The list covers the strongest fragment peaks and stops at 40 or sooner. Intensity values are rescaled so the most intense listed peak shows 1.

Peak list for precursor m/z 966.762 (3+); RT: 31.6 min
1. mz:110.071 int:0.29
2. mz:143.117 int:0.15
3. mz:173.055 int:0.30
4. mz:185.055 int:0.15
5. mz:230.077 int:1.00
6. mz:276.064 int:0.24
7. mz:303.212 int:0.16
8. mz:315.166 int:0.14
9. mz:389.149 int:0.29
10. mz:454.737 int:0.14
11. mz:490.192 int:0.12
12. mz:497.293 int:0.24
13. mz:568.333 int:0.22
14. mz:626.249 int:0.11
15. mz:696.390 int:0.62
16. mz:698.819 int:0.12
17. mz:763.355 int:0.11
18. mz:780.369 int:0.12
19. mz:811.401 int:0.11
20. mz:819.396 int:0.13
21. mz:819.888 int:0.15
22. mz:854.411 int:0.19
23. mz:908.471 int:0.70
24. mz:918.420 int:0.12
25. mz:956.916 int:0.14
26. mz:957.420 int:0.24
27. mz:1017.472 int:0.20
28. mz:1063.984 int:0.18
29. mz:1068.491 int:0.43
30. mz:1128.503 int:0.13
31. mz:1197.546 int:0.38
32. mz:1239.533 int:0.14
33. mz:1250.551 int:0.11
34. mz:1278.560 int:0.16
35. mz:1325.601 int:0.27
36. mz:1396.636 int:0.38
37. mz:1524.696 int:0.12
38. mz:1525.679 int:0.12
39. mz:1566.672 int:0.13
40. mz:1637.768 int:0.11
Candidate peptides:
#1 DGGLGNEETLC(cam)DLQAQEC(cam)PDQAGHRK | 0.99
Chemical formula: C115H184N38O46S2
Calculated monoisotopic mass: 2897.2668 Da
Matched intensity: 80%
Bond coverage: 18 of 25
Neutral mass: 2897.264 Da
Order not shown by the fragments: D1-G2, G5-E7, T9-L10, C11-D12, G23-H24, R25-K26
Peak labels: 110.07 = H immonium; 173.06 = b2; 230.08 = b3; 276.06 = internal C(cam)D; 303.21 = y2; 389.15 = internal LC(cam)D; 454.74 = y8²⁺; 490.19 = internal TLC(cam)D; 497.29 = y4; 568.33 = y5; 626.25 = b7-NH3; 696.39 = y6; 698.82 = y12²⁺; 811.40 = y7; 819.40 = y14²⁺; 908.47 = y8; 956.92 = y16²⁺; 957.42 = y16²⁺ isotope; 1063.98 = y18²⁺; 1068.49 = y9; 1128.50 = y19²⁺; 1197.55 = y10; 1278.56 = y22²⁺; 1325.60 = y11; 1396.64 = y12; 1524.70 = y13; 1637.77 = y14

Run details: Conditions of this sample: run type: standard. Fragmented by HCD. These are synthetic peptides, not a digest.